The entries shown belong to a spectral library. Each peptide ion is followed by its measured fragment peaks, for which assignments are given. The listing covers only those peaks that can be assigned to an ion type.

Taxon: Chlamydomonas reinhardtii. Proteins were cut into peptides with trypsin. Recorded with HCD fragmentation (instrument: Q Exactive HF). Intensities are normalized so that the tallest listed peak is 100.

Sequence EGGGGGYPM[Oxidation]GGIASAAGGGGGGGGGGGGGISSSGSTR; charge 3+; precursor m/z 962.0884
175.119	15	y1
228.133	8	internal GGI
245.094	9	internal PM[Oxidation]
397.146	30	b6-18
420.218	15	y4
472.221	20	internal PM[Oxidation]GGI
507.248	21	y5
540.251	11	y13(2+)
543.258	26	internal PM[Oxidation]GGIA
550.227	11	a7
560.213	25	b7-18
578.214	19	b7
594.287	38	y6
681.315	100	y7
759.334	13	y21-18(2+)
768.349	16	y21(2+)
794.398	19	y8
804.294	13	b9-18
822.303	8	b9
851.414	25	y9
908.439	32	y10
936.347	13	b11
965.461	26	y11
1022.485	50	y12
1049.433	17	b12
1079.508	36	y13
1120.461	13	b13
1136.529	39	y14
1145.015	12	y30-18(2+)
1154.014	18	y30(2+)
1193.537	30	y15
1250.554	27	y16
1307.594	23	y17
1349.581	10	b16
1364.598	24	y18
1421.635	16	y19
1535.654	36	y21
1606.691	15	y22
Assignment confidence: confident

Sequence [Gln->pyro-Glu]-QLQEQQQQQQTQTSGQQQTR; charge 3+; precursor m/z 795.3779
175.119	15	y1
197.128	24	a2
212.103	12	internal QT-18
225.123	26	b2
230.113	16	internal QT
240.097	46	internal QE-18
242.150	10	internal LQ
257.124	36	internal QQ
258.107	29	internal QE
276.167	19	y2
325.184	10	a3
353.182	95	b3
368.155	41	internal QEQ-18
385.183	23	internal QQQ
386.166	14	internal QEQ
404.224	21	y3
482.226	32	b4
499.253	10	internal LQEQ
508.246	6	y9-18(2+)
532.284	29	y4
610.279	12	b5
622.796	9	y11-18(2+)
660.338	6	y5
686.829	9	y12-18(2+)
700.340	6	y6-17
717.361	62	y6
738.340	16	b6
750.858	8	y13-18(2+)
787.375	8	y7-17
804.395	88	y7
866.398	8	b7
878.908	6	y15-18(2+)
888.421	7	y8-17
905.443	100	y8
1015.492	7	y9-18
1016.472	16	y17(2+)
1033.497	48	y9
1116.529	8	y10-18
1134.550	49	y10
1244.582	10	y11-18
1262.599	13	y11
1390.655	10	y12
Assignment confidence: confident

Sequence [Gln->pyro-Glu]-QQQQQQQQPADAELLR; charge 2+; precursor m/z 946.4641
175.119	15	y1
222.086	2	b2-18
240.097	23	b2
257.124	22	internal QQ
288.203	6	y2
340.161	3	a3
351.130	9	b3-17
368.155	39	b3
385.182	19	internal QQQ
401.285	8	y3
478.206	4	b4-18
479.185	9	b4-17
496.215	30	b4
513.245	7	internal QQQQ
530.331	5	y4
601.366	22	y5
607.250	7	b5-17
624.272	19	b5
716.392	8	y6
735.309	5	b6-17
752.327	11	b6
753.885	3	y13-18(2+)
787.437	3	y7
863.374	4	b7-17
866.469	4	y8-18
867.455	3	y8-17
880.392	5	b7
884.483	100	y8
994.534	5	y9-18
995.513	12	y9-17
1008.451	7	b8
1012.542	23	y9
1122.596	3	y10-18
1140.609	18	y10
1251.639	11	y11-17
1268.662	18	y11
1379.696	5	y12-17
1396.708	9	y12
Assignment confidence: confident